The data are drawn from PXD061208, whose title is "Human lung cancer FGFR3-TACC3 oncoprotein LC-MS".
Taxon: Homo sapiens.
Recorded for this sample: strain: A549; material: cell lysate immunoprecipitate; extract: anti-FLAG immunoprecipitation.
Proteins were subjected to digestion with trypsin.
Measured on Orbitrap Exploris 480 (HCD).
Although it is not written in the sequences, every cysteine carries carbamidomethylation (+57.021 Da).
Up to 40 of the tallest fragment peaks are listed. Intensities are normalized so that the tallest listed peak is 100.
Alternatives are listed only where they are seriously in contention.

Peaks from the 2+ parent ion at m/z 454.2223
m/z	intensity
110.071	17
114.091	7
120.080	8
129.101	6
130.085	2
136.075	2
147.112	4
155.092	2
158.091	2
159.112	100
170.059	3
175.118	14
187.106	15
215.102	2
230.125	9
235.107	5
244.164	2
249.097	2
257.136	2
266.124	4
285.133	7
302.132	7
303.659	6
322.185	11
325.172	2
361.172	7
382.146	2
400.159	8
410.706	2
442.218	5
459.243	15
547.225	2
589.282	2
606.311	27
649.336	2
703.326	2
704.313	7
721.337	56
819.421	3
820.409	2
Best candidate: SVDFHFR
Certainty: very strong
Elemental formula: C42H58N12O11
Calculated monoisotopic mass: 906.4348 Da
Mass error: -5.2 ppm
Explained intensity: 85%
Backbone bonds with an ion: 6 of 6
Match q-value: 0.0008
Source protein: Targeting protein for Xklp2 (TPX2, Q9ULW0)
Ions assigned: 110.071 immonium H | 120.080 immonium F | 158.091 y(1)-NH3 | 159.112 a(2) | 175.118 y(1) | 187.106 b(2) | 215.102 int(VD) | 257.136 int(FH-CO) | 285.133 int(FH) | 302.132 b(3) | 303.659 y(4)^2 | 322.185 y(2) | 361.172 y(5)^2 | 400.159 int(DFH) | 410.706 y(6)^2 | 442.218 y(3)-NH3 | 459.243 y(3) | 547.225 int(DFHF) | 589.282 y(4)-NH3 | 606.311 y(4) | 703.326 y(5)-H2O | 704.313 y(5)-NH3 | 721.337 y(5) | 820.409 y(6)